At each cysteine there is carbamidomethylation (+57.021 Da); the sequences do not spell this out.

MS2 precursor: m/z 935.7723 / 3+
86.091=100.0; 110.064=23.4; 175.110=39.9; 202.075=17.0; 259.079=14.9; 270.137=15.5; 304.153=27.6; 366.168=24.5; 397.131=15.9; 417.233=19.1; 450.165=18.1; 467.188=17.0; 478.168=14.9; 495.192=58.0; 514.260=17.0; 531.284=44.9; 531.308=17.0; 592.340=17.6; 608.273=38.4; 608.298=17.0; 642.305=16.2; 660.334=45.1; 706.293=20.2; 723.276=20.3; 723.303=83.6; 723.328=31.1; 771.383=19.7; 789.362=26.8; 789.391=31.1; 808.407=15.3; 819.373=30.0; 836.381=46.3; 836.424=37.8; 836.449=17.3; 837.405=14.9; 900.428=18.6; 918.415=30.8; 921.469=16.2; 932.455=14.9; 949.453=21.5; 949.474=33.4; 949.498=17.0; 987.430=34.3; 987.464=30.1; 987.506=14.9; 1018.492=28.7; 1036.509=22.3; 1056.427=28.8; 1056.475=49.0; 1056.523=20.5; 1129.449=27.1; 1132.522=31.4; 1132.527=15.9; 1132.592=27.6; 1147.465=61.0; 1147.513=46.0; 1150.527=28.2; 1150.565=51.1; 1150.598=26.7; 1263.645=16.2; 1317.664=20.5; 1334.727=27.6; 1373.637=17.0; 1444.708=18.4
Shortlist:
1. NNEHLDILSNIAIICS(ph)EEENIER	99%
Elemental formula: C113H186N33O46PS
Precursor error: +9.4 ppm
Explained intensity: 45%
Bond coverage: 12 of 22
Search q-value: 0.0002
Taxon: Bacillus subtilis
Peak annotations: 531.284: y4+; 660.334: y5+; 789.362: y6+; 918.415: y7+; 495.192: b4+; 608.273: b5+; 723.303: b6+; 836.381: b7+; 949.474: b8+; 1036.509: b9+; 1150.565: b10+; 1263.645: b11+; 514.260: y4-NH3+; 987.430: y8-H3PO4+; 1147.465: y9-H3PO4+; 1373.637: y11-H3PO4+; 1147.513: y19-NH3++; 478.168: b4-NH3+; 706.293: b6-NH3+; 819.373: b7-NH3+; 932.455: b8-NH3+; 1018.492: b9-H2O+; 1132.527: b10-H2O+; 1317.664: b12-NH3+

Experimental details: Species sampled: Bacillus subtilis. The protease used was trypsin. Measurements were performed with TripleTOF 5600 as the instrument.